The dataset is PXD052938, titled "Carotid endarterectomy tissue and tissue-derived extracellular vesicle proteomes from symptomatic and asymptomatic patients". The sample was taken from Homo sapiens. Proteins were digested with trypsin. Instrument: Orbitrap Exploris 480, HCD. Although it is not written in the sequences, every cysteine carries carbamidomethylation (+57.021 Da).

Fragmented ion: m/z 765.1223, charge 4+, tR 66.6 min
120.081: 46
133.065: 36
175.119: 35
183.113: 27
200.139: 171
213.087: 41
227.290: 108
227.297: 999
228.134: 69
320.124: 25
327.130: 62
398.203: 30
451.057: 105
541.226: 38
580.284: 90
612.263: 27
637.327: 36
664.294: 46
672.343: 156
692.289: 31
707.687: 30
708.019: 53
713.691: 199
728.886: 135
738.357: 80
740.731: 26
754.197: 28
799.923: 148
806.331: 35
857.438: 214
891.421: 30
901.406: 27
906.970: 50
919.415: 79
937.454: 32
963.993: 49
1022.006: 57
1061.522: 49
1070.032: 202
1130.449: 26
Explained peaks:
175.119  y1 +R
580.284  y10(2+)
672.343  y12(2+) +AL
728.886  y13(2+) +L
799.923  y15(2+) +AA
857.438  y16(2+) +D
906.970  y17(2+) +V
963.993  y18(2+) +N
1070.032  y20(2+) +PD
713.691  y20(3+)
228.134  b2 +NI
806.331  b8
919.415  b9 +I
1061.522  y20-NH3(2+)
901.406  b9-H2O
200.139  a2
891.421  a9
213.087  internal PD
320.124  internal DGF
327.130  internal PDN
541.226  internal PDNVD
612.263  internal PDNVDA
120.081  Imm-F
Possible peptides: {"NISDGFDGIPDNVDAALALPAHSYSGRER": 0.90}
PTMs: none
Formula: C131H201N39O46
Monoisotopic mass: 3056.4588 Da
Precursor mass error: +0.4 ppm
Intensity explained: 53%
Backbone bonds with an ion: 11 of 28
Protein: Vitronectin (VTN, P04004)
Position in protein: 242-270
Taxon: Homo sapiens
Neutral mass: 3056.460 Da